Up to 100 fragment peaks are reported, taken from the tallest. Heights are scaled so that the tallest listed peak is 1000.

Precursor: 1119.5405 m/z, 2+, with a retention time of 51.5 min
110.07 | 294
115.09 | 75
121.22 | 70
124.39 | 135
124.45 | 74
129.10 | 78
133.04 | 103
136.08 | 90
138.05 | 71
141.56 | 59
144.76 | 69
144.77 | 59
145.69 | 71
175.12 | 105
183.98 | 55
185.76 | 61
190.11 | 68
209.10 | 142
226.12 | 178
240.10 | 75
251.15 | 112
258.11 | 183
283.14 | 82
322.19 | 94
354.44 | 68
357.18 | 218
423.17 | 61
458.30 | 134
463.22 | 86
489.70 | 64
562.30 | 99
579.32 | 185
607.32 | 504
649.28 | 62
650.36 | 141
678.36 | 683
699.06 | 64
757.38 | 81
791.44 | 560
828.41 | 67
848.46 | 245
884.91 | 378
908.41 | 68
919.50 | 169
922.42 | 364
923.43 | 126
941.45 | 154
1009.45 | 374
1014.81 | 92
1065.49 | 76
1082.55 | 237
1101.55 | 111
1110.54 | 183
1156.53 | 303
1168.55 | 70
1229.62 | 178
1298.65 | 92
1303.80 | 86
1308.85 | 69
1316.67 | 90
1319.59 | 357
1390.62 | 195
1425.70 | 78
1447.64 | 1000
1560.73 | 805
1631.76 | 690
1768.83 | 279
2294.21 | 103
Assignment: unidentified

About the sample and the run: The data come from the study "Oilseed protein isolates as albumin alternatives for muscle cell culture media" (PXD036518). The protease used was trypsin. How were the spectra acquired? On Orbitrap Exploris 480, using HCD.